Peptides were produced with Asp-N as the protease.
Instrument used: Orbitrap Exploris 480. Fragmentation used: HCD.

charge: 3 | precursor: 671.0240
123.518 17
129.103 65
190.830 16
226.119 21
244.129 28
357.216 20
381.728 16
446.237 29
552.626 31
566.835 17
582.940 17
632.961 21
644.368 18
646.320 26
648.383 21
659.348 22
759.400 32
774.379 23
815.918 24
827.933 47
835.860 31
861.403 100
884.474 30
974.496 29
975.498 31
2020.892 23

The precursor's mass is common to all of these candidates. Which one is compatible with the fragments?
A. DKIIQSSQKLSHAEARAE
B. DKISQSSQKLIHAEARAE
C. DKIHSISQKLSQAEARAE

C fits best. Matched b and y ion counts: 6 for A, 7 for B and 11 for C.

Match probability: 99%
Matched peaks:
- 446.24: y4
- 646.32: y6 +AE
- 774.38: y7 +Q
- 861.40: y8 +S
- 974.50: y9 +L
- 659.35: y12^2+ +SQK
- 759.40: y14^2+ +SI
- 827.93: y15^2+ +H
- 884.47: y16^2+ +I
- 244.13: b2 +DK
- 357.22: b3 +I
- 226.12: b2-18
- 566.84: b10-18^2+
- 975.50: y9 M+1